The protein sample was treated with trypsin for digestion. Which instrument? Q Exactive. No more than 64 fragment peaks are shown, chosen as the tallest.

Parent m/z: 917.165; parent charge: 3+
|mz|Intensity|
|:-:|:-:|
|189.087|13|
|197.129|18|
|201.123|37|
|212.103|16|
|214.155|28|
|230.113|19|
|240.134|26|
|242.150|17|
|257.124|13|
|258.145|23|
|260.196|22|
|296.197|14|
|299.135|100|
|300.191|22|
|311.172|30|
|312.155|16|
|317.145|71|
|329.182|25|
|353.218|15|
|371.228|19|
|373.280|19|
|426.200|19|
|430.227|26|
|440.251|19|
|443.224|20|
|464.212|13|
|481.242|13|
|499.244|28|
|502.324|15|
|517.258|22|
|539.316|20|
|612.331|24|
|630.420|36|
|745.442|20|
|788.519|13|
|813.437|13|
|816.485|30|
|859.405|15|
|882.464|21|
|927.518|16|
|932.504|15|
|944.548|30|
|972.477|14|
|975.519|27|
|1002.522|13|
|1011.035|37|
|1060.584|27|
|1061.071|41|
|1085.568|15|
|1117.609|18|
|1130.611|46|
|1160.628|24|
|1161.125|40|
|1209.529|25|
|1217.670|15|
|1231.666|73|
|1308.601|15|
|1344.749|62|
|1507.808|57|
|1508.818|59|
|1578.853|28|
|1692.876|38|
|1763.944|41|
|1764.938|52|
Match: STQISLVASVANAYLTWQADKELLK
Assignment confidence: high
Not ruled out: n/a
Elemental formula: C124H201N31O39 | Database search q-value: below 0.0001
Assignments: {"299.135": "b3-H2O", "1231.666": "y10", "317.145": "b3", "1344.749": "y11", "1508.818": "y12 isotope", "1507.808": "y12", "1764.938": "y15 isotope", "1130.611": "y9", "1763.944": "y15", "1161.125": "y21 2+ isotope", "1692.876": "y14", "1011.035": "y18 2+", "201.123": "int. IS", "630.420": "y5", "944.548": "y8", "311.172": "int. QIS-H2O", "816.485": "y7", "499.244": "b5-H2O", "1578.853": "y13", "214.155": "int. QI-CO", "975.519": "y17 2+", "1060.584": "y19 2+", "240.134": "int. KE-H2O", "430.227": "b4", "329.182": "int. QIS", "1160.628": "y21 2+", "612.331": "b6-H2O", "258.145": "int. KE", "517.258": "b5", "260.196": "y2", "300.191": "int. SLV", "882.464": "y15 2+", "745.442": "y6", "443.224": "int. QADK", "371.228": "int. KEL", "230.113": "int. TQ", "373.280": "y3", "242.150": "int. QI", "927.518": "y8-NH3", "212.103": "int. TQ-H2O", "502.324": "y4", "353.218": "int. KEL-H2O", "189.087": "b2", "1002.522": "y18-NH3 2+", "257.124": "int. ANA"}